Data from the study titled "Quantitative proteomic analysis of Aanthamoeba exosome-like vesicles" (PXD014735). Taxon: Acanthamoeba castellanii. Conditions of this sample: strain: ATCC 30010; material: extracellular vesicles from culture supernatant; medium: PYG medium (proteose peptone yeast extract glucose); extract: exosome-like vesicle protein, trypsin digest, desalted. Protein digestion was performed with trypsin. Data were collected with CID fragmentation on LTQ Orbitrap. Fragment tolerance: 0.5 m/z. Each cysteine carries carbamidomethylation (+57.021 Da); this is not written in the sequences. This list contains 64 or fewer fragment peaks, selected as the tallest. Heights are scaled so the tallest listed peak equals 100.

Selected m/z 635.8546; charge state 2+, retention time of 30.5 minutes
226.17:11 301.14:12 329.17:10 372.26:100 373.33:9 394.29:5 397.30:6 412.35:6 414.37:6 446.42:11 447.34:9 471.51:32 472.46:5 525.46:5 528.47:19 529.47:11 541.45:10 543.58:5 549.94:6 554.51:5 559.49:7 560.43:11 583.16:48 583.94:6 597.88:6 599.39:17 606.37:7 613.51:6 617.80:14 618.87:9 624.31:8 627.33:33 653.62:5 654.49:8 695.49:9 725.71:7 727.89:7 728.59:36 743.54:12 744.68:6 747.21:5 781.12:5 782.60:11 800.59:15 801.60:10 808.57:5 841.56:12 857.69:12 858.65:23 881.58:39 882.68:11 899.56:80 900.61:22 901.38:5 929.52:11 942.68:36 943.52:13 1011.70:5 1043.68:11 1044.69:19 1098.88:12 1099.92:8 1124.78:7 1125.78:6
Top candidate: TAGVTLEAGVPQK
How sure: secure
Molecular formula: C55H95N15O19
Calculated monoisotopic mass: 1269.6929 Da
Intensity explained: 63%
Cleavages seen: 9 of 12
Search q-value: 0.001
Organism: Acanthamoeba castellanii
Fragment matches: 329.17 b4, 372.26 y3, 373.33 y3+i, 412.35 b5-18, 471.51 y4, 472.46 y4+i, 525.46 b6-18, 528.47 y5, 543.58 b6, 549.94 y11^2, 599.39 y6, 627.33 p-18^2, 654.49 b7-18, 725.71 b8-18, 728.59 y7, 743.54 b8, 744.68 b8+i, 782.60 b9-18, 800.59 b9, 841.56 y8, 881.58 b10-18, 882.68 b10-18+i, 899.56 b10, 900.61 b10+i, 942.68 y9, 943.52 y9+i, 1098.88 y11, 1099.92 y11+i, 1124.78 b12, 1125.78 b12+i